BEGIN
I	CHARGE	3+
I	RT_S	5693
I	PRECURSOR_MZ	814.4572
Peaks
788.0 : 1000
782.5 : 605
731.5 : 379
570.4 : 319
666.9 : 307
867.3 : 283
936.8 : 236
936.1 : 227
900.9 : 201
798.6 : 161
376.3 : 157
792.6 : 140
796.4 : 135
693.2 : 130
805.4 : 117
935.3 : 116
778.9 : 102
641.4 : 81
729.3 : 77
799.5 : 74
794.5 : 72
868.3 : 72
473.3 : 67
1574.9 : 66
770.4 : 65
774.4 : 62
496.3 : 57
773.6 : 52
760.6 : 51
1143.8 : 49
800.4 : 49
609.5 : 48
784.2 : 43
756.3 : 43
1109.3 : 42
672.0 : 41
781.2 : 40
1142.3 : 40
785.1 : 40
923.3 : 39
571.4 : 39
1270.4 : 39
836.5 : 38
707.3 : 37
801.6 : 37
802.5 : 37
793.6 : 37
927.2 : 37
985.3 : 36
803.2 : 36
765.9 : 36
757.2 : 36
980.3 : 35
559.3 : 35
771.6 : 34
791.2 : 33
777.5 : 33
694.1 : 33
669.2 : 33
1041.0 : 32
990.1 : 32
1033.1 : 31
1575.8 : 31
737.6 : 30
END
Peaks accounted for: 788.0 is b9(2+) | 731.5 is b8(2+) | 570.4 is y3 | 666.9 is b7(2+) | 867.3 is y6 | 936.8 is b12(2+) | 900.9 is b11(2+) | 376.3 is y1 | 778.9 is b9-18(2+) | 641.4 is y4 | 868.3 is y6 isotope | 473.3 is y2 | 1574.9 is b9 | 770.4 is y5 | 496.3 is b4(2+) | 609.5 is b6(2+) | 571.4 is y3 isotope | 836.5 is b10(2+) | 771.6 is y5 isotope | 1033.1 is y14(2+) | 1575.8 is b9 isotope
Assignment: [TMT6plex]-FK[TMT6plex]QEPEDELPEAPPK[TMT6plex]
Estimated confidence: firm
Molecular formula: C103[13C]12H180N21[15N]3O33 | Error: +1.6 ppm | Matched intensity: 54% | Source protein: Lysine-specific demethylase 2B (KDM2B, Q8NHM5) | Location: 889-903 | Precursor neutral mass: 2440.350 Da | Order not shown by the fragments: K2-E4, P5-E6

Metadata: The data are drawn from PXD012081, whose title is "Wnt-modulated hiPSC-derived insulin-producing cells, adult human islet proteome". Material from Homo sapiens was analysed. The digestion used trypsin. Spectra were acquired by CID fragmentation; the instrument was Orbitrap Fusion. Fragment masses are of low resolution, good to about 0.5 m/z.